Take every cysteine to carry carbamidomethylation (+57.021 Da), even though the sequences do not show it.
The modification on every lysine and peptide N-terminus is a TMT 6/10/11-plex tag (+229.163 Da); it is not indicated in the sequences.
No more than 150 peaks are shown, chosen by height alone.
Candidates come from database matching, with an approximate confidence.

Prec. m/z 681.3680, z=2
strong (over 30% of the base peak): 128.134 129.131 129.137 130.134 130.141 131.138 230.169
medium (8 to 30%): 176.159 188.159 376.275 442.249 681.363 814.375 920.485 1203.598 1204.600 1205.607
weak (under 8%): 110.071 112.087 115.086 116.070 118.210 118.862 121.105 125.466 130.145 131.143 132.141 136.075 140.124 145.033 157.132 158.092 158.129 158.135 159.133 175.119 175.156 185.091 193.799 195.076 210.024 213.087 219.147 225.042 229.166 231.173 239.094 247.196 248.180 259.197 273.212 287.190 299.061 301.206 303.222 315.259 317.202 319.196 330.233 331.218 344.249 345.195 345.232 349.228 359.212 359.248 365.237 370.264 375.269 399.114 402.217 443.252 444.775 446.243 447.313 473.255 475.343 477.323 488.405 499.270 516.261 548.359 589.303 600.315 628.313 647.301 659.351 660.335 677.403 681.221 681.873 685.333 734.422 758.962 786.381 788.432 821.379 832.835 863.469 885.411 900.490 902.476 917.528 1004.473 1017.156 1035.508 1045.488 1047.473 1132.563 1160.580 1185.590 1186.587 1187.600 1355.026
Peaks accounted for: 376.275 y1 +K | 477.323 y2 +T | 548.359 y3 +A | 677.403 y4 +E | 734.422 y5 +G | 863.469 y6 +E | 920.485 y7 +G | 1035.508 y8 +D | 442.249 b2 +PD | 499.270 b3 +G | 628.313 b4 +E | 685.333 b5 +G | 814.375 b6 +E | 885.411 b7 +A | 359.248 y1-17 | 902.476 y7-18 | 600.315 a4 | 786.381 a6 | 681.363 parent^2+ | 230.169 whole tag | 128.134 reporter | 129.131 reporter | 129.137 reporter | 130.134 reporter | 130.141 reporter | 130.145 reporter | 131.138 reporter | 131.143 reporter | 132.141 reporter 13C | 231.173 whole tag 13C | 443.252 b2 13C
Putative peptide: PDGEGEATK
ID confidence: confident
Modifications: only the fixed ones
Calculated monoisotopic mass: 1360.7240 Da
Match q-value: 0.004
Source protein: Glucose-6-phosphate 1-dehydrogenase (G6PD, P11413)
Protein positions: 312-320
Measured neutral mass: 1360.721 Da
Specificity: one end was not made by the enzyme
Order not fixed by the main ion series: none

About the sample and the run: Sample origin: Homo sapiens. Digestion: trypsin. The instrument used was Q Exactive.